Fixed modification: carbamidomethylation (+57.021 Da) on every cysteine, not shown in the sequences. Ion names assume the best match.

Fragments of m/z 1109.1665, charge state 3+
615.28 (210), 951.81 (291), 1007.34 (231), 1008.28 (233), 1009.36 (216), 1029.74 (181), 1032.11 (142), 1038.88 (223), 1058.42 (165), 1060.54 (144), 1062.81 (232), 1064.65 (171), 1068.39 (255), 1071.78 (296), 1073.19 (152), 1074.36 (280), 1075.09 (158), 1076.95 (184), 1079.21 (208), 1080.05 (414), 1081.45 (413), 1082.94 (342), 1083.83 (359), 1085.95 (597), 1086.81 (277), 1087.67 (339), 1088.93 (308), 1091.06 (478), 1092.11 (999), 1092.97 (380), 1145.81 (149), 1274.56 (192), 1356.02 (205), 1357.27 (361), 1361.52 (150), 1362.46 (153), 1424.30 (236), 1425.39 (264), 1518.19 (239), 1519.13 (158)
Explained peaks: 951.81 b17++; 1007.34 b9; 1076.95 b20-H2O++; 1085.95 b20++; 1518.19 b28++
Candidate peptides:
#1 FLGPFSEQTPSYLTGEFPGDYGWDTAGLSAD (confidence 0.60)
Neutral mass: 3324.478 Da

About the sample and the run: The peptides come from proteins digested with trypsin. Which fragmentation method? CID. Fragment m/z values are accurate only to about 0.5.